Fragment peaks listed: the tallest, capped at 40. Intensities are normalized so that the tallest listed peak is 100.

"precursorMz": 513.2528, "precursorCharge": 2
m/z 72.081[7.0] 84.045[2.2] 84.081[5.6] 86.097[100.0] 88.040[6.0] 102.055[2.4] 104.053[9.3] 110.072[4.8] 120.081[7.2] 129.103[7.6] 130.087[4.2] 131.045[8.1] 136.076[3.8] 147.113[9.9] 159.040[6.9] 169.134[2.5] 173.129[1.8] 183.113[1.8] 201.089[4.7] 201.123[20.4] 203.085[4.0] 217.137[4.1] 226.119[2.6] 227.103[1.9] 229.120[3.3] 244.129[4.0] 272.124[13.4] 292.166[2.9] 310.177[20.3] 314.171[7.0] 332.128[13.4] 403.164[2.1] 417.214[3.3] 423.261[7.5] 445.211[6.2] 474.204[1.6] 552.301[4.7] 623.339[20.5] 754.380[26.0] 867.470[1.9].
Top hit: (carb)-DIMAEIYK
Chance of being right: 0.99
Bonds covered: 7 of 7
Taxon: Homo sapiens
Precursor neutral mass: 1024.491 Da
Order not fixed by the main ion series: none
Annotation:
- 147.113: y1
- 310.177: y2
- 423.261: y3
- 552.301: y4
- 623.339: y5
- 754.380: y6
- 867.470: y7
- 159.040: b1
- 272.124: b2
- 403.164: b3
- 474.204: b4
- 129.103: y1-H2O
- 130.087: y1-NH3
- 292.166: y2-H2O
- 131.045: a1
- 244.129: a2
- 203.085: int(MA)
- 314.171: int(AEI)
- 332.128: int(MAE)
- 445.211: int(IMAE)
- 84.045: imm E-H2O
- 84.081: imm K-NH3
- 86.097: imm L/I
- 88.040: imm D
- 102.055: imm E
- 104.053: imm M
- 136.076: imm Y

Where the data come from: Origin (species): Homo sapiens. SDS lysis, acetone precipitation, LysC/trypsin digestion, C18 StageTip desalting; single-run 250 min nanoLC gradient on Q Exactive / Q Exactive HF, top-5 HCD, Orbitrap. The sample: material: high-grade serous ovarian tumour tissue; clinical group: high-grade serous ovarian cancer. Digestion protease: trypsin. Note that fragmentation was by HCD.